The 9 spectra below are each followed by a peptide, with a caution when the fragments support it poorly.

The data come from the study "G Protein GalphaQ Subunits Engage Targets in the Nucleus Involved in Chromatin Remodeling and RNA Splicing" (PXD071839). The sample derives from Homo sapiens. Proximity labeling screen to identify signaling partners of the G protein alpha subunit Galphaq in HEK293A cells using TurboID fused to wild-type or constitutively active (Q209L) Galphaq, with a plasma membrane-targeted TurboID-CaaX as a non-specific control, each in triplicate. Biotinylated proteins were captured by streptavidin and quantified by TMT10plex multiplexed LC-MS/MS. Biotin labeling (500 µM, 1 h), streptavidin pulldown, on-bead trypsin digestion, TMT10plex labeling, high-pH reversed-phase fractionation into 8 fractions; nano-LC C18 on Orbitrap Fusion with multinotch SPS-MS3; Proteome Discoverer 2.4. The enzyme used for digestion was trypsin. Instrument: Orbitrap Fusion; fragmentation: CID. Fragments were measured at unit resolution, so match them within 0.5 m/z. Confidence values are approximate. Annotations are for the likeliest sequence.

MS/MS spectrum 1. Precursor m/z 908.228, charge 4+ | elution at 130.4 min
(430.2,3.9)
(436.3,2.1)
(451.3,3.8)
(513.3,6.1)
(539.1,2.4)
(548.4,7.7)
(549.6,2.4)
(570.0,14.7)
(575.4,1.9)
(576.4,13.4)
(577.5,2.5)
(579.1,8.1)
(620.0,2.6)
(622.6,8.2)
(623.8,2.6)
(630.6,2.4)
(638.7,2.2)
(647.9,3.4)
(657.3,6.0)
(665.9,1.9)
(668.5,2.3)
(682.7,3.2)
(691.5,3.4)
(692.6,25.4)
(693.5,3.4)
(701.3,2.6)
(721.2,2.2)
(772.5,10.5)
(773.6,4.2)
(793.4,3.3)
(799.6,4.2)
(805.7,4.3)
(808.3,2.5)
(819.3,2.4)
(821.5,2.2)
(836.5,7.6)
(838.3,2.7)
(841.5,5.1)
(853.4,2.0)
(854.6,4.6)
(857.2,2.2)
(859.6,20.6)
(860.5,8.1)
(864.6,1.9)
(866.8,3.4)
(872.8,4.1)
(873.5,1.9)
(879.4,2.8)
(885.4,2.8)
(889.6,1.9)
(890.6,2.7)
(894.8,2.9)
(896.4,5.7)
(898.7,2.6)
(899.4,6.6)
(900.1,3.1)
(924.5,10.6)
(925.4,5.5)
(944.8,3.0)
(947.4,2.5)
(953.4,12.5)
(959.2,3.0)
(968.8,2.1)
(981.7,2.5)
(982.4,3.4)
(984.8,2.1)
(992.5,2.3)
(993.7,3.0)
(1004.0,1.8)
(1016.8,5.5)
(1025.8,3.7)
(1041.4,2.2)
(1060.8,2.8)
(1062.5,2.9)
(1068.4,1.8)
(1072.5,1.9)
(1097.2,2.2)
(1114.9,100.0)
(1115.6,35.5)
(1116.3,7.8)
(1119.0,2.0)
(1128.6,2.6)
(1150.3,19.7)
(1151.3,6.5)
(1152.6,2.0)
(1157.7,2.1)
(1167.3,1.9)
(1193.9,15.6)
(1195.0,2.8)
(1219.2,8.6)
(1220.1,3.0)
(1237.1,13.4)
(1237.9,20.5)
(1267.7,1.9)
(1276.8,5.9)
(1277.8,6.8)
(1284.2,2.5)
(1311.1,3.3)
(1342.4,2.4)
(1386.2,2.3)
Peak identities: 548.4 -> a(3), 576.4 -> b(3), 577.5 -> b(3) iso1, 579.1 -> b(9)²⁺, 622.6 -> b(10)²⁺, 772.5 -> b(5), 773.6 -> b(5) iso1, 859.6 -> b(6), 860.5 -> b(6) iso1, 924.5 -> y(26)³⁺, 953.4 -> y(27)³⁺ or b(17)-H2O²⁺, 1114.9 -> y(20)²⁺, 1150.3 -> y(21)²⁺, 1193.9 -> y(22)²⁺, 1237.1 -> y(23)²⁺
Peptide: (tmtpro)-SALPVSPSISSAPVPVEIENLPQSPGTDQHDR via the M+1 peak [low, 45%]; alternatively (tmtpro)-SALPVSPSISSAPVPVEIEN(deam)LPQSPGTDQHDR [very low, 20%]; alternatively (tmtpro)-SALPVSPSISSAPVPVEIENLPQ(deam)SPGTDQHDR [very low, 5%]

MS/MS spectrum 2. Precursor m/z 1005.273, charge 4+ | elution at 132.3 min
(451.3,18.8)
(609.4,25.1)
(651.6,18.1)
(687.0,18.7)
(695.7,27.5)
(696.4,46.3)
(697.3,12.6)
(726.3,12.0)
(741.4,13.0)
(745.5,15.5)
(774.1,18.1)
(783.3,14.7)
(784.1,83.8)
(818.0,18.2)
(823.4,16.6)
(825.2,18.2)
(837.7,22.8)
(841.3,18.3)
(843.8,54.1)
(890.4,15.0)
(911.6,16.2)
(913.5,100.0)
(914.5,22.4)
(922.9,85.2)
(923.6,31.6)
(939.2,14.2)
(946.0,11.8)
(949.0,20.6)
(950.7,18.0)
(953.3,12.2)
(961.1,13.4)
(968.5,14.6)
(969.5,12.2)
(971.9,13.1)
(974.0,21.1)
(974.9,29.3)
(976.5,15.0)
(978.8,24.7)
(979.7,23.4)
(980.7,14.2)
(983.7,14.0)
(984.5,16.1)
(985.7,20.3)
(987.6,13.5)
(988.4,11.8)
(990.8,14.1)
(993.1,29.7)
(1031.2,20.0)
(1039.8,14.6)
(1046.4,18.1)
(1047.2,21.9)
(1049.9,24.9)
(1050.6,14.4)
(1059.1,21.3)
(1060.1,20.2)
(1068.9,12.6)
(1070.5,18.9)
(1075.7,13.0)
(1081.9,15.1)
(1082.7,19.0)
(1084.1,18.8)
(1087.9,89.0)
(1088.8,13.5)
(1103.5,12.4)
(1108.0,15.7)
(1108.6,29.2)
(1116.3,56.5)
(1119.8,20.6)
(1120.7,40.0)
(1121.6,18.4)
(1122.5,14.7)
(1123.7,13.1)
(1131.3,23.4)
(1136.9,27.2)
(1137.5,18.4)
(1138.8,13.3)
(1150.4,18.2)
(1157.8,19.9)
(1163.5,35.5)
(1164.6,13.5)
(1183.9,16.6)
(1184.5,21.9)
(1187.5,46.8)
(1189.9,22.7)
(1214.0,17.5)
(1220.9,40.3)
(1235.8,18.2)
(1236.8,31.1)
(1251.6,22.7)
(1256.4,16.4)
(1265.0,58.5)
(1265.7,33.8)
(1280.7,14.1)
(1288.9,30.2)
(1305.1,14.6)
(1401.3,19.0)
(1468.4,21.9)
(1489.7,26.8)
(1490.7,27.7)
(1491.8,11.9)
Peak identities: 451.3 -> y(1), 609.4 -> y(3), 696.4 -> y(4), 697.3 -> y(4) iso1, 843.8 -> y(19)³⁺, 911.6 -> b(6), 1059.1 -> y(15)²⁺, 1082.7 -> y(7), 1087.9 -> b(18)²⁺, 1187.5 -> y(17)²⁺, 1265.0 -> y(19)²⁺, 1468.4 -> b(23)²⁺, 1489.7 -> b(11), 1490.7 -> b(11) iso1
Peptide: (tmtpro)-TYSVGVC(cam)TFAVGPEQGGC(cam)K(tmtpro)DGGVC(cam)LLSGTK(tmtpro) via the M+1 peak [high, 90%]; alternatively (tmtpro)-TYSVGVC(cam)TFAVGPEQ(deam)GGC(cam)K(tmtpro)DGGVC(cam)LLSGTK(tmtpro) [very low, 10%]
Elemental formula: C155[13C]21H285N39[15N]6O54S3
Cleavages seen: 9 of 29
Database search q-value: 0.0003
Protein: Cation-independent mannose-6-phosphate receptor (IGF2R, P11717)

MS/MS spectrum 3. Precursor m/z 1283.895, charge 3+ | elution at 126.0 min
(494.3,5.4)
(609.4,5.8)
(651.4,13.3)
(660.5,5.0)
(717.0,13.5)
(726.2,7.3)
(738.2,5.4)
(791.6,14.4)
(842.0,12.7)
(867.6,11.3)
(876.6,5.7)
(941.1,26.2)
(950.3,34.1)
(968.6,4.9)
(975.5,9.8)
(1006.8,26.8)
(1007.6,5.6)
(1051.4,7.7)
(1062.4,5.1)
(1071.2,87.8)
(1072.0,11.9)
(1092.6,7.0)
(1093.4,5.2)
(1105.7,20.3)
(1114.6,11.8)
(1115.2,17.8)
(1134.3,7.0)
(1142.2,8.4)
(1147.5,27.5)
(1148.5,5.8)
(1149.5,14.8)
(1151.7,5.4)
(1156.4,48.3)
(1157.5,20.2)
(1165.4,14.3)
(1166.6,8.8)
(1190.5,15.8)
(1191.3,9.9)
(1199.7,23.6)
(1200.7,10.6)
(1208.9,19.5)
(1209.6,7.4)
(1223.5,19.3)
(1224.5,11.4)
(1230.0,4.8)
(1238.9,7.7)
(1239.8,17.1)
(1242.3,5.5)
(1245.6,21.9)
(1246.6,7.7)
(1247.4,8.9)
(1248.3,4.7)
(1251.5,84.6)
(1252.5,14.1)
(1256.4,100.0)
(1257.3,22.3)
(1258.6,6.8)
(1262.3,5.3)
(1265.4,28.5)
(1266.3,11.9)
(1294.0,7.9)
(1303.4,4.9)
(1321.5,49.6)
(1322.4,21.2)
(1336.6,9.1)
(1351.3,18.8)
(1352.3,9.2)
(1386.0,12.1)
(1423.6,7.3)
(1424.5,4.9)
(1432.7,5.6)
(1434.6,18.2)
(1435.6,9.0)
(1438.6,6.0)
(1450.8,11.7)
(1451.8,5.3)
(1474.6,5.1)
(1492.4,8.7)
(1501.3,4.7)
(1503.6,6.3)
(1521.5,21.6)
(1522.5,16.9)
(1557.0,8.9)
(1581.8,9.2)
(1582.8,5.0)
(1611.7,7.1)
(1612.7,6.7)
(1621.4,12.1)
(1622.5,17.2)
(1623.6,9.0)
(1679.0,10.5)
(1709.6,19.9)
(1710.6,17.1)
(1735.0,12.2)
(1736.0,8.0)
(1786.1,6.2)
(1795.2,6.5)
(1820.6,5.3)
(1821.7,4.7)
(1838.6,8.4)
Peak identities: 494.3 -> y(4), 609.4 -> y(5), 738.2 -> y(6), 791.6 -> b(12)²⁺, 842.0 -> b(13)²⁺, 950.3 -> b(15)²⁺, 975.5 -> b(6), 1006.8 -> b(16)²⁺, 1051.4 -> y(9)-H3PO4, 1071.2 -> b(17)²⁺, 1105.7 -> b(18)-H2O²⁺, 1114.6 -> b(18)²⁺, 1149.5 -> b(8) or y(9), 1151.7 -> y(21)-H3PO4²⁺, 1156.4 -> b(19)-H2O²⁺, 1165.4 -> b(19)²⁺, 1199.7 -> b(20)-H2O²⁺, 1208.9 -> b(20)²⁺, 1223.5 -> y(11)-H3PO4, 1224.5 -> y(11)-H3PO4 iso1, 1247.4 -> y(10)-NH3, 1248.3 -> y(10)-NH3 iso1, 1251.5 -> p-H3PO4³⁺, 1258.6 -> y(23)-H3PO4²⁺, 1265.4 -> b(21)²⁺, 1303.4 -> y(11)-H2O, 1321.5 -> y(11), 1322.4 -> y(11) iso1, 1336.6 -> y(12)-H3PO4, 1351.3 -> b(23)²⁺ or y(24)²⁺, 1423.6 -> y(13)-H3PO4, 1424.5 -> y(13)-H3PO4 iso1, 1432.7 -> b(11)-H2O, 1434.6 -> y(12) or b(24)²⁺, 1438.6 -> y(26)²⁺, 1450.8 -> b(11), 1451.8 -> b(11) iso1, 1492.4 -> b(25)²⁺, 1503.6 -> y(13)-H2O, 1521.5 -> y(13), 1522.5 -> y(13) iso1, 1557.0 -> b(26)²⁺, 1581.8 -> b(12), 1582.8 -> b(12) iso1, 1611.7 -> y(15)-H3PO4, 1621.4 -> b(27)²⁺, 1622.5 -> y(14), 1623.6 -> y(14) iso1, 1679.0 -> b(28)²⁺, 1709.6 -> y(15), 1710.6 -> y(15) iso1, 1820.6 -> y(16)-H2O, 1838.6 -> b(31)²⁺ or y(16)
Peptide: (tmtpro)-HLAGYESSSTLMTSELESTSLGDS(ph)DEEDTMSR [high, 90%]
Elemental formula: C147[13C]7H247N38[15N]2O68PS2
Cleavages seen: 15 of 31
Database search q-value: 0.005
Protein: Segment polarity protein dishevelled homolog DVL-2 (DVL2, O14641)

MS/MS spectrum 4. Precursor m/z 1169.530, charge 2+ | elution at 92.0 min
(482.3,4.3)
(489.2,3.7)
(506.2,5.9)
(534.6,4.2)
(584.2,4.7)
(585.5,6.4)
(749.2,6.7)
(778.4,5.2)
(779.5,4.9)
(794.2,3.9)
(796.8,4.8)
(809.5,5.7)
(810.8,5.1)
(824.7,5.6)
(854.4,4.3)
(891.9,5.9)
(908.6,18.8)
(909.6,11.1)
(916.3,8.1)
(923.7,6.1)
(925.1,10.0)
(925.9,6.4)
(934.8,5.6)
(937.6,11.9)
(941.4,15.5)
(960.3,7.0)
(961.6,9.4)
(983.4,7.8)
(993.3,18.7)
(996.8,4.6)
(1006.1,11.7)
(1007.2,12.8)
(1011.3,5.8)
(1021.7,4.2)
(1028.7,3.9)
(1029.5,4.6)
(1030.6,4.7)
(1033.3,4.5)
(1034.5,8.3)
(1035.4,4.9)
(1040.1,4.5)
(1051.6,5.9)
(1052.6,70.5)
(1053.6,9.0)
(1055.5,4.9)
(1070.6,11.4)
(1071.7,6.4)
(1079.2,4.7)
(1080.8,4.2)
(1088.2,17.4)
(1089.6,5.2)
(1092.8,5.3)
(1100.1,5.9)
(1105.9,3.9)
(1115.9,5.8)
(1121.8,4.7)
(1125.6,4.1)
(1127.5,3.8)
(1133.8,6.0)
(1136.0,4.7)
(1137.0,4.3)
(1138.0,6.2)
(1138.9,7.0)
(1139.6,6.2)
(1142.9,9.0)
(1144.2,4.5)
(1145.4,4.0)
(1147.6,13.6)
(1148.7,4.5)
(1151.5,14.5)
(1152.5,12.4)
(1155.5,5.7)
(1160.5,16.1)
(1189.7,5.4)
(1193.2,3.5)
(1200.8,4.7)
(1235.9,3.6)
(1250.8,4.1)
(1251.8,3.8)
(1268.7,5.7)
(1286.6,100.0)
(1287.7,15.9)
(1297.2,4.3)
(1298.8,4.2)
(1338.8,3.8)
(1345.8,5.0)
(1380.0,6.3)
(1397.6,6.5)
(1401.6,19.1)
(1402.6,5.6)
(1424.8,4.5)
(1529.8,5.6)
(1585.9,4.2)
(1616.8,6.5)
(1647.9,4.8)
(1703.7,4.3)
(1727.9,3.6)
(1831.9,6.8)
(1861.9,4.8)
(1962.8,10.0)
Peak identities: 482.3 -> y(3), 534.6 -> b(3), 809.5 -> b(6), 854.4 -> y(7), 937.6 -> b(8), 941.4 -> y(8), 1034.5 -> b(9)-H2O, 1035.4 -> b(9)-H2O iso1, 1052.6 -> b(9), 1053.6 -> b(9) iso1, 1070.6 -> y(9), 1071.7 -> y(9) iso1, 1139.6 -> b(10), 1160.5 -> p-H2O²⁺, 1250.8 -> b(11)-H2O, 1251.8 -> b(11)-H2O iso1, 1286.6 -> y(11), 1287.7 -> y(11) iso1, 1397.6 -> b(12), 1401.6 -> y(12), 1402.6 -> y(12) iso1, 1529.8 -> y(14), 1585.9 -> b(14), 1616.8 -> y(15), 1703.7 -> y(16), 1727.9 -> b(16), 1861.9 -> y(18), 1962.8 -> y(19)
Peptide: (tmtpro)-ATGTSSGAN(deam)SEESTAAEFC(cam)R [very high, 98%]
Elemental formula: C87[13C]7H149N25[15N]2O40S
Cleavages seen: 15 of 19
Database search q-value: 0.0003
Protein: Stromal interaction molecule 1 (STIM1, Q13586)

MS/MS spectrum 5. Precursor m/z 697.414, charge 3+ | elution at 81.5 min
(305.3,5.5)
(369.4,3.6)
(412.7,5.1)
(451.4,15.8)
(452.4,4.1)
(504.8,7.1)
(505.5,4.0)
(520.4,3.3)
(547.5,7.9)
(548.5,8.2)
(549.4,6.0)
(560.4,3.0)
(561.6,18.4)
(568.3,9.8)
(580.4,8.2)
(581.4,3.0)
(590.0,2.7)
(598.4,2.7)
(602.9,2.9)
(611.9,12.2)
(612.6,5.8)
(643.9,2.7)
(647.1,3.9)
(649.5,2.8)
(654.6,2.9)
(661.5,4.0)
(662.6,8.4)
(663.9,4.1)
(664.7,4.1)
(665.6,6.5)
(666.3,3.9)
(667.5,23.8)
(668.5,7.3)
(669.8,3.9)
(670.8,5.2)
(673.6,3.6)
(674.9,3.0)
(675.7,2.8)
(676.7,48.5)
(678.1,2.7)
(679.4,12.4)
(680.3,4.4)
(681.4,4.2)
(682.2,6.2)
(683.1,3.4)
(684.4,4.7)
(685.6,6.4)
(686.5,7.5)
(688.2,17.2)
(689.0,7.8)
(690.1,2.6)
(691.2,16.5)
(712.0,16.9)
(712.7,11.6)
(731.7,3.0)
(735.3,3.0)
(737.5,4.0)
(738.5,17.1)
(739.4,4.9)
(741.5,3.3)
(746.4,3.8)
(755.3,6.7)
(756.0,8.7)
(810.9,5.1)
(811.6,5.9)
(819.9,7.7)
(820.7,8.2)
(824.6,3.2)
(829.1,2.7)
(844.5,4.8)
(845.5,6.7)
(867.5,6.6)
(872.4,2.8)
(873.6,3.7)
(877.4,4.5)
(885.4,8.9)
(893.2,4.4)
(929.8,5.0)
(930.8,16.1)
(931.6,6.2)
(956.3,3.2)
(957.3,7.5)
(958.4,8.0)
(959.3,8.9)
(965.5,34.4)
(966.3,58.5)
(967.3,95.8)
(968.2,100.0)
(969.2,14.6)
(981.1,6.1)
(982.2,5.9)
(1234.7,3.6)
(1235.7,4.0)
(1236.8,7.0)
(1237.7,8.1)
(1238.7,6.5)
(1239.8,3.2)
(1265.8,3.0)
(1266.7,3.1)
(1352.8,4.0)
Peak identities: 451.4 -> y(1), 452.4 -> y(1) iso1, 561.6 -> b(5)²⁺, 580.4 -> y(2), 581.4 -> y(2) iso1, 611.9 -> b(6)²⁺, 667.5 -> y(3), 668.5 -> y(3) iso1, 676.7 -> b(7)²⁺ or y(10)²⁺, 691.2 -> p-H2O³⁺, 712.0 -> b(8)²⁺, 737.5 -> b(1), 738.5 -> y(4), 739.4 -> y(4) iso1, 824.6 -> b(2), 867.5 -> y(5), 1265.8 -> y(9), 1352.8 -> y(10)
Peptide: (tmtpro)-K(tmtpro)SPSLTEASEK(tmtpro) via the M+1 peak [very high, 99%]
Elemental formula: C73[13C]21H160N16[15N]6O29
Cleavages seen: 8 of 10
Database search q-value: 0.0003
Protein: DNA cross-link repair 1A protein (DCLRE1A, Q6PJP8)

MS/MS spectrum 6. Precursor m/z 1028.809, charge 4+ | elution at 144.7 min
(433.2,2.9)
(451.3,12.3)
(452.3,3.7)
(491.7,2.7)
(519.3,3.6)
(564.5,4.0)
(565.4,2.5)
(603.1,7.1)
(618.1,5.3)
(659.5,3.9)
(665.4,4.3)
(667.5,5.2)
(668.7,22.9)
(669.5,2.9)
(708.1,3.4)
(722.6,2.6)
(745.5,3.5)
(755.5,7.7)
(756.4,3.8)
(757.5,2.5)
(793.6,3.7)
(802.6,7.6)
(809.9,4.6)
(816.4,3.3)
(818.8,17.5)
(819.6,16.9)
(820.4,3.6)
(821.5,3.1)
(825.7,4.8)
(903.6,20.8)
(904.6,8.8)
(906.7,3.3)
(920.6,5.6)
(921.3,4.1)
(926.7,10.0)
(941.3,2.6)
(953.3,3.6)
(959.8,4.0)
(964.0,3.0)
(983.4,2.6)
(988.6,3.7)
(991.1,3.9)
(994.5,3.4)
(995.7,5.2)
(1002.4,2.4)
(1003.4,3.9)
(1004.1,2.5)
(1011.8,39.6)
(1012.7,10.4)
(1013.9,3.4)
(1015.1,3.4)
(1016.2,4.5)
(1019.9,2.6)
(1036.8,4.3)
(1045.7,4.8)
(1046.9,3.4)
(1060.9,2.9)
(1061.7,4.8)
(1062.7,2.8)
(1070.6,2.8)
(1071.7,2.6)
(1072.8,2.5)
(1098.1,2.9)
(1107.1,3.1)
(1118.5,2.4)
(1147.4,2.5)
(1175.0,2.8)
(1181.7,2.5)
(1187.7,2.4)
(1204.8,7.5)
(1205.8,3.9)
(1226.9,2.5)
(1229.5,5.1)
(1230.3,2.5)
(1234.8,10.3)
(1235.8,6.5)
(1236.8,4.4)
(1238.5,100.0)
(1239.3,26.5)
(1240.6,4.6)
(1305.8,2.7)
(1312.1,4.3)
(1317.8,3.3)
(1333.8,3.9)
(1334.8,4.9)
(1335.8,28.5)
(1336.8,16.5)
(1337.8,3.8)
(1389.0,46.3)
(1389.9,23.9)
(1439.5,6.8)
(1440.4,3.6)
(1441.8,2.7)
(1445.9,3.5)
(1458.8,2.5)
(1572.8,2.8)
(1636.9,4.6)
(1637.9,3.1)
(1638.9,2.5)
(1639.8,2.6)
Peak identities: 451.3 -> y(1), 452.3 -> y(1) iso1, 519.3 -> b(2), 564.5 -> y(2), 668.7 -> b(10)²⁺, 793.6 -> y(4), 802.6 -> b(5), 903.6 -> b(6), 904.6 -> b(6) iso1, 906.7 -> y(5), 1011.8 -> y(16)²⁺, 1061.7 -> y(17)²⁺, 1204.8 -> y(8), 1205.8 -> y(8) iso1, 1234.8 -> b(9), 1235.8 -> b(9) iso1, 1238.5 -> y(21)²⁺, 1333.8 -> y(9), 1335.8 -> b(10), 1336.8 -> b(10) iso1, 1389.0 -> y(24)²⁺, 1636.9 -> b(13), 1637.9 -> b(13) iso1
Peptide: (tmtpro)-LTPSVTPAYTPGFPSGLVPN(deam)FSSGVEPNSLQTLK(tmtpro) [low, 50%]; alternatively (tmtpro)-LTPSVTPAYTPGFPSGLVPNFSSGVEPNSLQTLK(tmtpro) via the M+1 peak [very low, 20%]; alternatively (tmtpro)-LTPSVTPAYTPGFPSGLVPNFSSGVEPN(deam)SLQTLK(tmtpro) [very low, 15%]
Protein: Dystonin (DST, Q03001)

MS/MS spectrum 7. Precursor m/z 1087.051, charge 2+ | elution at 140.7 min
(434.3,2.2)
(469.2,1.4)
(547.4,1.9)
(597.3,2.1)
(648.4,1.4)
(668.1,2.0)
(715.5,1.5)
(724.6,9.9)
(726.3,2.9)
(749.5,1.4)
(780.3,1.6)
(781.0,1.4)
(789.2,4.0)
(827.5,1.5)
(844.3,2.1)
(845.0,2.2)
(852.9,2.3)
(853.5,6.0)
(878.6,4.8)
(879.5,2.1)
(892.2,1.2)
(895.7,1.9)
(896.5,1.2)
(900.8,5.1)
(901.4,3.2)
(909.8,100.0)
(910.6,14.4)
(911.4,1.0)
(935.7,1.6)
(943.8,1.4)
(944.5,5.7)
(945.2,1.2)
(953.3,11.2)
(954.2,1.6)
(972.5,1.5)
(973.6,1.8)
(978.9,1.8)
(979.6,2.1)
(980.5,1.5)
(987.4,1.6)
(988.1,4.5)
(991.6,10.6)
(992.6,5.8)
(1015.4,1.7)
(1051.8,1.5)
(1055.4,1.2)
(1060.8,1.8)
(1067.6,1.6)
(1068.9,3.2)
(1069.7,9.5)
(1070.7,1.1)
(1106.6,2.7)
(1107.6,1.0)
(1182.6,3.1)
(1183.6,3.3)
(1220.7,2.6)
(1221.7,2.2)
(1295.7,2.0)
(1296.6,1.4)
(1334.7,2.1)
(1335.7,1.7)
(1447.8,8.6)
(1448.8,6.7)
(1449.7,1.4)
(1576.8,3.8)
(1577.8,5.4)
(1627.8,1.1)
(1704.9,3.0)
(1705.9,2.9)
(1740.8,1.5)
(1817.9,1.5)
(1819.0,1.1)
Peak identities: 434.3 -> b(1), 469.2 -> y(4), 597.3 -> y(5), 726.3 -> y(6), 878.6 -> b(5), 879.5 -> b(5) iso1, 953.3 -> y(8), 954.2 -> y(8) iso1, 991.6 -> b(6), 992.6 -> b(6) iso1, 1106.6 -> b(7), 1107.6 -> b(7) iso1, 1182.6 -> y(10), 1220.7 -> b(8), 1221.7 -> b(8) iso1, 1295.7 -> y(11), 1296.6 -> y(11) iso1, 1334.7 -> b(9), 1335.7 -> b(9) iso1, 1447.8 -> b(10), 1448.8 -> b(10) iso1, 1576.8 -> b(11), 1704.9 -> b(12), 1705.9 -> b(12) iso1, 1817.9 -> b(13), 1819.0 -> b(13) iso1
Peptide: (tmtpro)-ELTTEIDNNIEQISSY [very high, 99%]
Elemental formula: C87[13C]7H150N20[15N]2O36
Cleavages seen: 10 of 15
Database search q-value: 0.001
Protein: Keratin, type I cytoskeletal 10 (KRT10, P13645)

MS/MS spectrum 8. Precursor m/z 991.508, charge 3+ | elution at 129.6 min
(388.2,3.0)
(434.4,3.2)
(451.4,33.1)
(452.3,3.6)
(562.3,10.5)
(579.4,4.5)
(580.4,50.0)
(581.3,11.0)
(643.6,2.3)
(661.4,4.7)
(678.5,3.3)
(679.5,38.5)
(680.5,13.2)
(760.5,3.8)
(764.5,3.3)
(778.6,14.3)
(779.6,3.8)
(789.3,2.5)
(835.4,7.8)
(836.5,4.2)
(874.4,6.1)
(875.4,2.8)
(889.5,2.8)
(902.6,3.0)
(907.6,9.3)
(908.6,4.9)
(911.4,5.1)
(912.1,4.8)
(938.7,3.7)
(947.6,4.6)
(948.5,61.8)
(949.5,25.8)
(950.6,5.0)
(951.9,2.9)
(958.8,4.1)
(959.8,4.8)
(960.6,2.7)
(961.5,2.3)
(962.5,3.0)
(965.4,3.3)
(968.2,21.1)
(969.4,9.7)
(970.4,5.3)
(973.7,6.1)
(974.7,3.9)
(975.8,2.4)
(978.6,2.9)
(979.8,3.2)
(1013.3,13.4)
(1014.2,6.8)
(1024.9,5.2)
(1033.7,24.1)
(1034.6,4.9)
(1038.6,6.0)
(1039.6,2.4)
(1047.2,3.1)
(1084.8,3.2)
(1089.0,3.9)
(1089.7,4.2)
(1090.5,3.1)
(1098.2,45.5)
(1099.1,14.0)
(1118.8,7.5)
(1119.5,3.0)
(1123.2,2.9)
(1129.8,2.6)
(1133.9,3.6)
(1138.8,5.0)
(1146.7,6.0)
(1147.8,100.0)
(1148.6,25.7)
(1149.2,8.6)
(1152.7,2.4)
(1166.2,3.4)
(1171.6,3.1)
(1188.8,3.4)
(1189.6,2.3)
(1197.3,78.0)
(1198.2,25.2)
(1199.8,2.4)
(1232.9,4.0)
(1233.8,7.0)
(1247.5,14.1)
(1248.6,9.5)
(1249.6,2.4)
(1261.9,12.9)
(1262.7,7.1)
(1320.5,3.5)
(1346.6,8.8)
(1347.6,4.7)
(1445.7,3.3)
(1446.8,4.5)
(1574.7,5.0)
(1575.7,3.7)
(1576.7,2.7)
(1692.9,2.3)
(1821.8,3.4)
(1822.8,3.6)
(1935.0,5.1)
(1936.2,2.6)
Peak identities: 451.4 -> y(1), 452.3 -> y(1) iso1, 562.3 -> b(2), 580.4 -> y(2), 581.3 -> y(2) iso1, 679.5 -> y(3), 680.5 -> y(3) iso1, 760.5 -> y(4)-H2O, 764.5 -> b(4), 778.6 -> y(4), 779.6 -> y(4) iso1, 835.4 -> b(5), 836.5 -> b(5) iso1, 907.6 -> y(5), 908.6 -> y(5) iso1, 948.5 -> b(6), 949.5 -> b(6) iso1, 968.2 -> b(15)²⁺, 1013.3 -> y(15)²⁺, 1033.7 -> b(16)²⁺, 1038.6 -> y(6), 1039.6 -> y(6) iso1, 1098.2 -> b(17)²⁺, 1146.7 -> b(8), 1147.8 -> b(18)²⁺, 1148.6 -> y(18)²⁺, 1197.3 -> b(19)²⁺, 1233.8 -> b(9), 1261.9 -> b(20)²⁺, 1692.9 -> b(13), 1821.8 -> b(14), 1822.8 -> b(14) iso1, 1935.0 -> b(15), 1936.2 -> b(15) iso1
Peptide: (tmtpro)-EQN(deam)SALPTSSQDEELMEVVEK(tmtpro) [moderate, 70%]; alternatively (tmtpro)-EQ(deam)NSALPTSSQDEELMEVVEK(tmtpro) [very low, 25%]
Protein: Serine/arginine repetitive matrix protein 2 (SRRM2, Q9UQ35)

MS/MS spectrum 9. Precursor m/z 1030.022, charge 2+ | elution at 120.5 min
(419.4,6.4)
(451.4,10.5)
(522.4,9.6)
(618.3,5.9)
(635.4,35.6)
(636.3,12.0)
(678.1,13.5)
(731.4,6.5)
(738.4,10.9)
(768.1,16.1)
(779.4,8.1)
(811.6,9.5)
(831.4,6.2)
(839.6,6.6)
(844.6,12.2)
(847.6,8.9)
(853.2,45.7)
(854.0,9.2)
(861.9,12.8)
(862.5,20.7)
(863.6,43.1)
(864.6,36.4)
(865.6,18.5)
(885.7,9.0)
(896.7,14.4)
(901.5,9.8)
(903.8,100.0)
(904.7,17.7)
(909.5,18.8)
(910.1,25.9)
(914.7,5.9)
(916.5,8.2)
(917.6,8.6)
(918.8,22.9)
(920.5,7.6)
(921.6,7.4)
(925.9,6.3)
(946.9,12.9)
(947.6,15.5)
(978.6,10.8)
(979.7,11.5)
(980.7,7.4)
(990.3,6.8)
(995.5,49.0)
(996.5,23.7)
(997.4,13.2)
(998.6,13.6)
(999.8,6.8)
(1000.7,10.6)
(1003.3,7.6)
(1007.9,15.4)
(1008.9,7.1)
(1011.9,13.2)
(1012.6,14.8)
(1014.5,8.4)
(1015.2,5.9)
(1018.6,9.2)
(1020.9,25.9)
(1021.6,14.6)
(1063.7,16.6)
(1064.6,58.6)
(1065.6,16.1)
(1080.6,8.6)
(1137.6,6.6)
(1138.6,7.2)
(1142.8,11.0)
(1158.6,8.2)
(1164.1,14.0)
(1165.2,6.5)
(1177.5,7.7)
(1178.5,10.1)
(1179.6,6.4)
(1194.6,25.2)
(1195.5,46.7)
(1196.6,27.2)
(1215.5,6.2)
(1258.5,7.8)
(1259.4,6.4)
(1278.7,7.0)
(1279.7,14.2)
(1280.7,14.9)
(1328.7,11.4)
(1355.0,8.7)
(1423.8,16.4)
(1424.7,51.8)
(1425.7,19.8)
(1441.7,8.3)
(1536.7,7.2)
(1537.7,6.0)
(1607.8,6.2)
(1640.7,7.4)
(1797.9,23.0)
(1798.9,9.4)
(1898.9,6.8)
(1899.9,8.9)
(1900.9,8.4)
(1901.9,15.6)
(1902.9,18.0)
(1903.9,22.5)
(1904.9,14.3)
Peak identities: 419.4 -> b(1), 451.4 -> y(8)²⁺, 635.4 -> b(3), 636.3 -> b(3) iso1, 731.4 -> y(6), 779.4 -> b(5), 844.6 -> y(7), 862.5 -> b(6)-H2O, 901.5 -> y(8), 995.5 -> b(7), 996.5 -> b(7) iso1, 1020.9 -> p-H2O²⁺, 1064.6 -> y(9), 1065.6 -> y(9) iso1, 1158.6 -> b(8), 1215.5 -> b(9), 1280.7 -> y(11), 1328.7 -> b(10), 1423.8 -> b(11)-H2O, 1424.7 -> y(13), 1425.7 -> y(13) iso1, 1441.7 -> b(11), 1640.7 -> y(15), 1797.9 -> b(14), 1798.9 -> b(14) iso1
Peptide: (tmtpro)-NTDGSTDYGILQIN(deam)SR [low, 55%]; alternatively (tmtpro)-NTDGSTDYGILQ(deam)INSR [low, 40%]
Protein: Lysozyme C (LYZ, P00698)